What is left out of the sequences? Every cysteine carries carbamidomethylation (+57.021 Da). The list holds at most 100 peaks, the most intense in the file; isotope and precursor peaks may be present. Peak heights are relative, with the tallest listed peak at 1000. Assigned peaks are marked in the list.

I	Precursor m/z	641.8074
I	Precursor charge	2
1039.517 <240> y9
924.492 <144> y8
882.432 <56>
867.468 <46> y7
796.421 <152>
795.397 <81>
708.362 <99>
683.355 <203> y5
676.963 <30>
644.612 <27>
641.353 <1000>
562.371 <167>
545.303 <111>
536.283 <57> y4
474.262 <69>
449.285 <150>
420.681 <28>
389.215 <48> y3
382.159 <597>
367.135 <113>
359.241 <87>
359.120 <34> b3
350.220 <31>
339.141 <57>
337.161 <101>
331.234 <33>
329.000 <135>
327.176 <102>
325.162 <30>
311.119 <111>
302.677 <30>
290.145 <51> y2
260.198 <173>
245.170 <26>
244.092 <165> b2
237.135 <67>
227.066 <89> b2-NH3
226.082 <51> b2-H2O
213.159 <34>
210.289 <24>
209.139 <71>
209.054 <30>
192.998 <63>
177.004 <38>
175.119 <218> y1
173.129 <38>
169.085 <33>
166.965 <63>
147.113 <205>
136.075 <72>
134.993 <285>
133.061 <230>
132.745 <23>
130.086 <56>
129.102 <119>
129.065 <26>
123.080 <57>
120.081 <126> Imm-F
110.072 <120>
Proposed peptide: DQDGALFFVDR
Probability correct: 0.99
Modifications: none; Calculated monoisotopic mass: 1281.5990 Da; Error: +1.0 ppm; Explained intensity: 22%; Cleavages seen: 8 of 10; Species: Brachypodium distachyon; Residues whose order the peaks leave open: D1-Q2, A5-L6

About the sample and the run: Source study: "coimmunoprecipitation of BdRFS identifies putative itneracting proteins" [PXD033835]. This one is from Brachypodium distachyon. Sample conditions: material: leaf; health: healthy; extract: co-immunoprecipitation eluate, in-gel trypsin digest. Digested with trypsin. MS used: Q Exactive HF. The peak lists were processed by MaxQuant, which moves fragments of known charge to their 1+ m/z.